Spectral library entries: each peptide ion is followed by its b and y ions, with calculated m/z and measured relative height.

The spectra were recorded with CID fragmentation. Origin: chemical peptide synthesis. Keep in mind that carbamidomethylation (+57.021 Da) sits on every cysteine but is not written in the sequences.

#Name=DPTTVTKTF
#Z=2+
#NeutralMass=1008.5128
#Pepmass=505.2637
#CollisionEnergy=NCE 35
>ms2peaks
166.086/79 "y1"
213.087/55 "b2"
267.134/116 "y2"
298.176/8 "y5 2+"
314.135/96 "b3"
348.700/17 "y6 2+"
372.200/13 "b7 2+"
395.229/76 "y3"
399.224/72 "y7 2+"
415.182/61 "b4"
422.724/56 "b8 2+"
447.750/74 "y8 2+"
496.277/999 "y4"
514.251/48 "b5"
595.345/330 "y5"
615.298/78 "b6"
696.393/211 "y6"
743.393/118 "b7"
797.440/86 "y7"
844.441/164 "b8"
894.493/1 "y8"
//

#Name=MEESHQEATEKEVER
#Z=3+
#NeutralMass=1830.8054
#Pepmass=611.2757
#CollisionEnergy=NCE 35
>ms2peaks
175.119/11 "y1"
261.090/116 "b2"
304.162/13 "y2"
330.687/37 "y5 2+"
371.645/3 "b6 2+"
390.133/42 "b3"
395.209/11 "y6 2+"
403.230/68 "y3"
436.166/12 "b7 2+"
445.733/45 "y7 2+"
471.685/9 "b8 2+"
477.165/16 "b4"
481.251/135 "y8 2+"
522.209/9 "b9 2+"
532.273/175 "y4"
545.772/41 "y9 2+"
586.730/36 "b10 2+"
614.224/3 "b5"
650.777/9 "b11 2+"
660.367/106 "y5"
678.331/250 "y11 2+"
715.299/41 "b12 2+"
721.847/484 "y12 2+"
742.282/24 "b6"
764.833/31 "b13 2+"
786.368/999 "y13 2+"
789.410/50 "y6"
829.354/62 "b14 2+"
850.890/490 "y14 2+"
871.325/97 "b7"
890.458/47 "y7"
942.362/37 "b8"
961.495/31 "y8"
1043.410/24 "b9"
1090.537/29 "y9"
1172.452/40 "b10"
1218.596/16 "y10"
1300.547/2 "b11"
1528.658/1 "b13"
//

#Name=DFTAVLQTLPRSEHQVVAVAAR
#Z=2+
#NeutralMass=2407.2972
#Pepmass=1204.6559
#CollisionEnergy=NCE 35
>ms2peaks
364.150/4 "b3"
416.262/7 "y4"
435.187/9 "b4"
487.299/19 "y5"
534.256/22 "b5"
586.367/19 "y6"
647.340/15 "b6"
661.868/2 "y12 2+"
665.362/3 "b12 2+"
685.436/16 "y7"
710.394/41 "y13 2+"
766.936/34 "y14 2+"
775.398/6 "b7"
798.412/16 "b14 2+"
813.494/21 "y8"
817.460/24 "y15 2+"
862.442/63 "b15 2+"
876.446/14 "b8"
881.490/18 "y16 2+"
911.976/27 "b16 2+"
938.032/24 "y17 2+"
950.553/178 "y9"
961.510/52 "b17 2+"
987.566/22 "y18 2+"
989.530/16 "b9"
997.029/69 "b18 2+"
1023.084/32 "y19 2+"
1046.563/31 "b19 2+"
1073.608/29 "y20 2+"
1079.596/27 "y10"
1082.081/20 "b20 2+"
1086.583/4 "b10"
1117.600/18 "b21 2+"
1147.142/999 "y21 2+"
1166.628/73 "y11"
1242.684/19 "b11"
1322.729/2 "y12"
1329.716/14 "b12"
1419.781/13 "y13"
1458.759/93 "b13"
1532.866/4 "y14"
1595.818/17 "b14"
1633.913/3 "y15"
1723.876/9 "b15"
1761.972/1 "y16"
1822.945/10 "b16"
1875.056/1 "y17"
1922.013/7 "b17"
1974.124/1 "y18"
1993.050/3 "b18"
//

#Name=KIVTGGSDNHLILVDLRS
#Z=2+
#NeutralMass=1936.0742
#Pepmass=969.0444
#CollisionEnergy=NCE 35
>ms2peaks
341.255/33 "b3"
375.235/999 "y3"
442.302/40 "b4"
490.262/315 "y4"
499.324/91 "b5"
505.257/3 "b10 2+"
533.324/10 "y9 2+"
556.345/20 "b6"
561.799/32 "b11 2+"
589.330/188 "y5"
590.346/60 "y10 2+"
618.341/11 "b12 2+"
643.377/38 "b7"
691.375/13 "y12 2+"
702.414/752 "y6"
719.886/43 "y13 2+"
724.417/38 "b14 2+"
748.397/62 "y14 2+"
758.404/338 "b8"
781.930/61 "b15 2+"
798.921/210 "y15 2+"
815.499/420 "y7"
838.473/52 "b16 2+"
848.455/437 "y16 2+"
872.447/83 "b9"
904.997/204 "y17 2+"
916.523/609 "b17 2+"
928.583/318 "y8"
1009.506/156 "b10"
1065.641/201 "y9"
1122.590/318 "b11"
1179.684/583 "y10"
1235.674/619 "b12"
1294.711/89 "y11"
1348.758/239 "b13"
1381.743/80 "y12"
1438.765/173 "y13"
1447.827/428 "b14"
1495.786/257 "y14"
1562.854/904 "b15"
1596.834/188 "y15"
1675.938/32 "b16"
1695.902/96 "y16"
1808.986/2 "y17"
//

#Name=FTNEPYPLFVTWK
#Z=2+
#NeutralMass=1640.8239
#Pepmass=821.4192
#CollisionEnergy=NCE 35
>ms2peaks
249.123/12 "b2"
333.192/34 "y2"
363.166/21 "b3"
397.234/1 "y6 2+"
434.240/141 "y3"
445.760/6 "y7 2+"
492.209/221 "b4"
527.292/6 "y8 2+"
533.308/91 "y4"
575.818/73 "y9 2+"
589.262/10 "b5"
640.340/19 "y10 2+"
680.377/72 "y5"
697.361/61 "y11 2+"
747.885/29 "y12 2+"
752.325/78 "b6"
793.461/54 "y6"
849.378/7 "b7"
890.513/202 "y7"
962.462/32 "b8"
1053.577/49 "y8"
1109.530/49 "b9"
1150.630/999 "y9"
1208.599/80 "b10"
1279.672/55 "y10"
1309.646/27 "b11"
1393.715/29 "y11"
1494.763/4 "y12"
1495.726/20 "b12"
//

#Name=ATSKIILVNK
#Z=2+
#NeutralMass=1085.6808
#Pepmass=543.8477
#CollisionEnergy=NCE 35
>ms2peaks
173.092/37 "b2"
251.155/62 "b5 2+"
260.124/13 "b3"
261.156/516 "y2"
307.697/9 "b6 2+"
350.242/6 "y6 2+"
360.224/265 "y3"
388.219/182 "b4"
414.289/217 "y7 2+"
457.805/894 "y8 2+"
473.308/578 "y4"
501.303/463 "b5"
508.329/508 "y9 2+"
586.392/913 "y5"
614.387/321 "b6"
699.476/999 "y6"
727.471/392 "b7"
826.540/576 "b8"
827.571/368 "y7"
914.603/288 "y8"
940.583/263 "b9"
1015.651/4 "y9"
//

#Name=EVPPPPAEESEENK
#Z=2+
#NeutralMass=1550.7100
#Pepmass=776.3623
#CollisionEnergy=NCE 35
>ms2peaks
229.118/1 "b2"
261.156/1 "y2"
326.171/1 "b3"
390.198/1 "y3"
423.224/1 "b4"
516.728/1 "y9 2+"
520.277/1 "b5"
565.254/8 "y10 2+"
606.273/3 "y5"
613.780/1 "y11 2+"
617.329/1 "b6"
662.307/999 "y12 2+"
711.841/1 "y13 2+"
735.316/1 "y6"
817.409/1 "b8"
864.358/1 "y7"
935.395/1 "y8"
946.452/1 "b9"
1032.448/5 "y9"
1033.484/1 "b10"
1129.501/6 "y10"
1162.526/1 "b11"
1226.554/13 "y11"
1291.569/1 "b12"
1323.606/7 "y12"
1405.612/1 "b13"
//

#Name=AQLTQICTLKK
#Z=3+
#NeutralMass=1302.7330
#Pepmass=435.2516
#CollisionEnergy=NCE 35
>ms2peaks
138.108/1 "y2 2+"
147.113/4 "y1"
200.103/156 "b2"
245.173/1 "y4 2+"
275.208/1 "y2"
313.187/25 "b3"
325.189/6 "y5 2+"
381.731/9 "y6 2+"
388.292/7 "y3"
445.760/4 "y7 2+"
489.340/6 "y4"
496.284/162 "y8 2+"
542.293/6 "b5"
552.826/999 "y9 2+"
579.321/2 "b10 2+"
616.855/46 "y10 2+"
649.370/7 "y5"
655.377/4 "b6"
762.454/2 "y6"
890.513/1 "y7"
1029.540/1 "b9"
//

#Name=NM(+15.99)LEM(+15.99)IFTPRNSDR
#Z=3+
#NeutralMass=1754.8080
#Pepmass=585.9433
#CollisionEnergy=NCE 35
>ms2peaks
175.119/17 "y1"
189.093/2 "y3 2+"
246.114/11 "y4 2+"
262.086/132 "b2"
290.146/4 "y2"
324.165/11 "y5 2+"
372.691/74 "y6 2+"
375.170/49 "b3"
377.178/5 "y3"
423.215/187 "y7 2+"
491.221/9 "y4"
496.749/94 "y8 2+"
504.212/54 "b4"
553.291/411 "y9 2+"
626.809/139 "y10 2+"
633.305/6 "b10 2+"
647.322/5 "y5"
651.248/16 "b5"
690.326/11 "b11 2+"
691.330/464 "y11 2+"
733.842/9 "b12 2+"
744.375/8 "y6"
747.872/999 "y12 2+"
764.332/45 "b6"
791.355/39 "b13 2+"
821.390/22 "y13 2+"
845.422/20 "y7"
911.400/41 "b7"
992.491/1 "y8"
1012.448/6 "b8"
1109.501/1 "b9"
//

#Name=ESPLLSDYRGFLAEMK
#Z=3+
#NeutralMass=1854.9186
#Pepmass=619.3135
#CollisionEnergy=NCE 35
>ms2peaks
217.082/7 "b2"
239.620/1 "y4 2+"
278.153/26 "y2"
296.162/45 "y5 2+"
314.135/2 "b3"
369.696/3 "y6 2+"
398.207/2 "y7 2+"
407.196/8 "y3"
427.219/4 "b4"
476.258/13 "y8 2+"
478.233/23 "y4"
531.267/5 "b9 2+"
540.303/13 "b5"
557.789/243 "y9 2+"
591.317/72 "y5"
633.312/1 "b11 2+"
658.819/999 "y11 2+"
715.361/297 "y12 2+"
725.372/4 "b13 2+"
738.385/5 "y6"
742.362/9 "b7"
771.903/30 "y13 2+"
789.894/6 "b14 2+"
795.407/26 "y7"
820.429/138 "y14 2+"
855.414/4 "b15 2+"
905.425/1 "b8"
1061.526/1 "b9"
1114.571/1 "y9"
1118.548/1 "b10"
1229.598/1 "y10"
//

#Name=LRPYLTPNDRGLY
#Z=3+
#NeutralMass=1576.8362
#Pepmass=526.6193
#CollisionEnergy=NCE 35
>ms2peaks
182.081/81 "y1"
184.126/1 "b3 2+"
265.658/1 "b4 2+"
270.192/25 "b2"
295.165/8 "y2"
312.161/3 "y5 2+"
322.200/31 "b5 2+"
352.187/9 "y3"
367.245/3 "b3"
369.182/4 "y6 2+"
372.724/618 "b6 2+"
417.709/999 "y7 2+"
421.250/25 "b7 2+"
468.233/134 "y8 2+"
478.272/21 "b8 2+"
508.288/91 "y4"
530.309/16 "b4"
535.785/1 "b9 2+"
606.306/4 "y10 2+"
613.836/14 "b10 2+"
623.315/39 "y5"
642.346/14 "b11 2+"
643.393/107 "b5"
654.833/22 "y11 2+"
698.888/202 "b12 2+"
737.358/82 "y6"
744.440/494 "b6"
834.410/318 "y7"
841.493/2 "b7"
935.458/14 "y8"
955.536/1 "b8"
1070.563/1 "b9"
//